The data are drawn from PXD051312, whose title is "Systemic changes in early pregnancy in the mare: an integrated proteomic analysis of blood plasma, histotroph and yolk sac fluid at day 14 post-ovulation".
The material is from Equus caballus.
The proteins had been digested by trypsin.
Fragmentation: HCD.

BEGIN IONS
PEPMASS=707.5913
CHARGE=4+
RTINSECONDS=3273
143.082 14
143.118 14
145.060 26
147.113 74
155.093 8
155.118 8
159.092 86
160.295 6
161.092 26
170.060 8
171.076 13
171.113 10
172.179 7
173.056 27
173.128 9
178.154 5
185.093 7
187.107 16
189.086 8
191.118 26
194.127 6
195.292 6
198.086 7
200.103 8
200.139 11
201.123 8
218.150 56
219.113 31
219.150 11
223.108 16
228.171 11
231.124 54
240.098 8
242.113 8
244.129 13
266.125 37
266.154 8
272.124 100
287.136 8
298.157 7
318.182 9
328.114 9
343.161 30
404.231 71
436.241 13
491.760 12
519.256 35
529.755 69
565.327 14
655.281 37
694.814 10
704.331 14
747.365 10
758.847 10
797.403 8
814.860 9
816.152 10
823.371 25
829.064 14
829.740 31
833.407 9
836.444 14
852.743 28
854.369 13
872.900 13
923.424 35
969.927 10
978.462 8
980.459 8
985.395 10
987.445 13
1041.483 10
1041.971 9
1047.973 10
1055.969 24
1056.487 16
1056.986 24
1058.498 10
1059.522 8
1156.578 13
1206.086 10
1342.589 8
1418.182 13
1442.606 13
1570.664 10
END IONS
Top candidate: GDVAFVKHQTVEQNTDGRNPDDWAK - very strong, 99%
Modifications: none
Chemical formula: C121H183N37O42
Calculated mass: 2826.3321 Da
Share of listed intensity explained: 62%
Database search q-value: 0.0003
Measured neutral mass: 2826.336 Da
Fragment matches: b3+ (272.124), imm W (159.092), y1+ (147.113), y3+ (404.231), y9++ (529.755), y2+ (218.150), internal HQ (266.125), y4+ (519.256), y16++ (923.424), internal AF (219.113), b4+ (343.161), y22+++ (852.743), b2+ (173.056), internal AF-CO (191.118), a2+ (145.060), y14++ (823.371), y18++ (1055.969), internal VA-CO (143.118), y21+++ (829.064), b8-H2O+ (836.444), y18+++ (704.331), a3+ (244.129), y17++ (987.445), y15++ (872.900), b9++ (491.760), y2-H2O+ (200.139), internal VK (228.171), y13++ (758.847), internal VA (171.113), y12++ (694.814), y9+ (1058.498), y9-NH3+ (1041.483), internal VAF (318.182), internal PDD (328.114), y14-NH3++ (814.860), y2-NH3+ (201.123)